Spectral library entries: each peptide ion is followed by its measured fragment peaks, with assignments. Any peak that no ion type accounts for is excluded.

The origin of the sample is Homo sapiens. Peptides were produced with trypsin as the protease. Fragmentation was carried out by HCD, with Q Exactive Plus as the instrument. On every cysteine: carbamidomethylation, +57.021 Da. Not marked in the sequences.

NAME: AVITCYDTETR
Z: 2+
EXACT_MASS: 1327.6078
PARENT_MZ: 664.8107
m/e, Height, annotation
102.055, 11, Imm-E
133.043, 9, Imm-C(cam)
136.075, 100, Imm-Y
143.118, 46, a2
158.093, 10, y1-NH3
171.113, 43, b2
175.118, 74, y1
276.166, 21, y2
506.257, 20, y4
621.277, 7, y5
784.343, 29, y6
944.376, 32, y7
1045.427, 65, y8
1158.504, 20, y9
Confidence: 99%